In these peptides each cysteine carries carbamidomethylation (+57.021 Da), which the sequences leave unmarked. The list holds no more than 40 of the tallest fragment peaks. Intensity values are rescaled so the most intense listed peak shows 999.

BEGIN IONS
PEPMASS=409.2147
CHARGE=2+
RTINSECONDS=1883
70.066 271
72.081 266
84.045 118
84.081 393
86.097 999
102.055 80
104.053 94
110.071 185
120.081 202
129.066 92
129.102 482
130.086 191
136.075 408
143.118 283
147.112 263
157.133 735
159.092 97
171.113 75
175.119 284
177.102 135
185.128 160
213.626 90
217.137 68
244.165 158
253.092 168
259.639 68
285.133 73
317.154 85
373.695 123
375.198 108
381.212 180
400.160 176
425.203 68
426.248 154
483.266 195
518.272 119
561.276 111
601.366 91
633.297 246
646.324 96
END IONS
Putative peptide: ALDHFSK
Certainty: almost certain
Elemental formula: C37H56N10O11
Calculated mass: 816.4130 Da
Bond coverage: 5 of 6
From protein: Peroxisomal acyl-coenzyme A oxidase 3 (Acox3, Q9EPL9)
Location: 365-371
Organism: Mus musculus
Termini: one end was not made by the enzyme
Peak labels: 84.081 is imm K-NH3, 86.097 is imm L/I, 110.071 is imm H, 120.081 is imm F, 129.102 is y1-H2O+, 130.086 is y1-NH3+, 147.112 is y1+, 157.133 is a2+, 185.128 is b2+, 253.092 is internal-DH, 259.639 is y4++, 285.133 is internal-HF, 317.154 is y5++, 373.695 is y6++, 381.212 is y3+, 400.160 is internal-DHF, 518.272 is y4+, 633.297 is y5+

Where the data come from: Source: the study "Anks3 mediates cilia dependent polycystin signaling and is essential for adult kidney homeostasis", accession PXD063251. Source organism: Mus musculus. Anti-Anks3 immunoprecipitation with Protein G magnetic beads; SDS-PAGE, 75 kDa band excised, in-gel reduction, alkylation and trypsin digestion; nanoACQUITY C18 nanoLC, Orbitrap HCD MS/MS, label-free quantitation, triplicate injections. Conditions of this sample: strain: Pkd1 flox/flox; Pax8rtTA; TetOCre; material: primary kidney cell culture; extract: anti-Anks3 immunoprecipitate, 75 kDa gel band. The enzyme used for digestion was trypsin. Acquisition was done on Q Exactive Plus.